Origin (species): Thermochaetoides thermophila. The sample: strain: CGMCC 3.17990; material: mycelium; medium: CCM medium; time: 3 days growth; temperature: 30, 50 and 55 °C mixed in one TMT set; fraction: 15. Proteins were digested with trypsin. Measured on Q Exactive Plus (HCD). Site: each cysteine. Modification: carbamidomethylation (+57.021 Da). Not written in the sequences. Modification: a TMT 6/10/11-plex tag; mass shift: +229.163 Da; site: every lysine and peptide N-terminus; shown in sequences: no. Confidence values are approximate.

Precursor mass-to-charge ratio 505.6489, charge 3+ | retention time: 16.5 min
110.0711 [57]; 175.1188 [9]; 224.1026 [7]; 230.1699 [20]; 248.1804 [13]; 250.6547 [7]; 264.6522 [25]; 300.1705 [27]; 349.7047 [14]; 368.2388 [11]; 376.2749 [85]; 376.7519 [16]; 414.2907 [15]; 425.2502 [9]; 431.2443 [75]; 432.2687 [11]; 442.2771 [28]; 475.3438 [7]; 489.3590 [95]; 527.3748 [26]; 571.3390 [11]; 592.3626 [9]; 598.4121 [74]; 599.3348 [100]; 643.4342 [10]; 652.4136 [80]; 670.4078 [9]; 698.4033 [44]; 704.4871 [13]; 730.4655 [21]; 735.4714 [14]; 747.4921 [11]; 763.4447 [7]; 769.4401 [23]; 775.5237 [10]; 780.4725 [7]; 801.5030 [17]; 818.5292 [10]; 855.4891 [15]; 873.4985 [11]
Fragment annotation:
mz,ion
175.1188,y1
442.2771,y4
652.4136,y6
780.4725,y7
414.2907,b2
527.3748,b3
598.4121,b4
735.4714,b5
368.2388,b5(2+)
432.2687,b6(2+)
425.2502,y4-NH3
763.4447,y7-NH3
110.0711,imm H
230.1699,intact tag
Likeliest peptide: ALIAHQPIPVAR
Probability correct: 99%
Mods: only the fixed ones | Formula: C67[13C]4H120N19[15N]O16 | Backbone bonds with an ion: 7 of 11 | Protein: Ribosome maturation protein SDO1 (CTHT_0026450, G0S6J6) | Protein positions: 208-219 | Neutral mass: 1513.925 Da